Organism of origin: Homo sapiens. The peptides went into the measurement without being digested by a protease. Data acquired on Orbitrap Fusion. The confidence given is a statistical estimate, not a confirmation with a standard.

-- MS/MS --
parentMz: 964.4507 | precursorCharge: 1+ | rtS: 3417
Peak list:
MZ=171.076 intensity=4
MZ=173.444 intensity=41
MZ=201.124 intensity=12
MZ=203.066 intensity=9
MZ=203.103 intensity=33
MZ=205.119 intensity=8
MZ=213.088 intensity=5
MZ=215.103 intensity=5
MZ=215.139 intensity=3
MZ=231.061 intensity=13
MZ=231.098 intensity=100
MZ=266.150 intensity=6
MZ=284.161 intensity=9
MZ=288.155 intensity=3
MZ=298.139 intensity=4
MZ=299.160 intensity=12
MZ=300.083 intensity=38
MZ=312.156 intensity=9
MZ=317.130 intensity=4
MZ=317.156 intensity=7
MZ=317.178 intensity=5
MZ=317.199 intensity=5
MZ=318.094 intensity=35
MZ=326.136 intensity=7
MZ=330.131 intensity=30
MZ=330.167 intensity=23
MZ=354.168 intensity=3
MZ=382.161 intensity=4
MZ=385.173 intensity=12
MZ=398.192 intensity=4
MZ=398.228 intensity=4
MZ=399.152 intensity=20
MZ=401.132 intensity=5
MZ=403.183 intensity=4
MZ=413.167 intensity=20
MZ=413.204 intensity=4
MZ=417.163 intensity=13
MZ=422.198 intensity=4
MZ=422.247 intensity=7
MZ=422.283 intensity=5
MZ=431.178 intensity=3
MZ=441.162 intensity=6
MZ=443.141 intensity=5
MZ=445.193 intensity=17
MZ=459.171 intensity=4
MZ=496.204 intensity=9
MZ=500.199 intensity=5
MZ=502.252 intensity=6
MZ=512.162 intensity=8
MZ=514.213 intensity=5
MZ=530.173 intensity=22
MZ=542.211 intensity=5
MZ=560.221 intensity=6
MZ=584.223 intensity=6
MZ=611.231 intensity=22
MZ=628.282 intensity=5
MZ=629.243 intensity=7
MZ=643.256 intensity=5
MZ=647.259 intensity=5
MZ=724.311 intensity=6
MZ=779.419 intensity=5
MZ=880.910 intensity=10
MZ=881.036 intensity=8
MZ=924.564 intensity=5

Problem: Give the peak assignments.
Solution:
y2 +SV: 205.119
b2 +TE: 231.098
b3 +V: 330.167
b4 +D: 445.193
b5 +D: 560.221
b6 +S: 647.259
y5-H2O: 502.252
b5-H2O: 542.211
b6-H2O: 629.243
a2: 203.103
int. SLS: 288.155
int. DDS-H2O: 300.083
int. DDS: 318.094
int. VDD: 330.131
int. DSLS: 403.183
int. VDDS: 417.163
int. DDSL: 431.178
int. EVDD: 459.171

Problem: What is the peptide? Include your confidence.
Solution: TEVDDSLSV
ID confidence: 99%